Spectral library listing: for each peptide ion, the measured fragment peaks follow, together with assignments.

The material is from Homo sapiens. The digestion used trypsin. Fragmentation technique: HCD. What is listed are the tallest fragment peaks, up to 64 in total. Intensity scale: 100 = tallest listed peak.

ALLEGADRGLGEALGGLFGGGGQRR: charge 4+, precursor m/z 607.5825
- (120.081 5%) <immonium F>
- (129.103 1%)
- (136.077 2%)
- (143.119 1%) <internal GL-CO>
- (157.134 49%) <a2>
- (157.146 3%)
- (166.773 1%)
- (167.056 2%)
- (171.114 1%) <internal GL>
- (175.120 6%) <y1>
- (185.129 35%) <b2>
- (185.287 1%)
- (199.182 2%) <internal LL-CO>
- (201.125 3%)
- (211.104 1%)
- (215.140 10%) <internal LE-CO>
- (215.678 1%)
- (221.085 3%)
- (225.044 9%)
- (227.176 2%) <internal LL>
- (229.120 1%)
- (239.096 17%)
- (241.940 1%)
- (243.135 6%) <internal LE>
- (252.465 1%)
- (253.193 4%)
- (266.522 1%)
- (272.167 1%)
- (295.105 2%)
- (298.214 9%) <b3>
- (299.064 3%)
- (392.996 10%)
- (402.356 2%)
- (417.722 6%) <y8^2+>
- (471.754 2%)
- (503.277 2%)
- (531.287 26%) <y11^2+>
- (586.662 8%) <y18^3+>
- (586.994 12%) <y18^3+ isotope>
- (589.353 2%)
- (590.899 2%)
- (592.305 3%)
- (623.348 9%) <y13^2+>
- (624.998 3%) <y19^3+>
- (625.337 7%)
- (627.337 2%) <b13^2+>
- (649.018 3%)
- (667.688 78%) <y21^3+>
- (670.342 7%) <b7>
- (687.372 3%) <y7>
- (687.867 3%) <y14^2+>
- (704.696 15%)
- (710.701 69%) <y22^3+>
- (716.385 10%) <y15^2+>
- (742.396 3%)
- (748.395 100%) <y23^3+>
- (801.927 3%)
- (817.411 7%) <y8-NH3>
- (827.409 3%)
- (1300.549 2%)
Posterior probability: 99%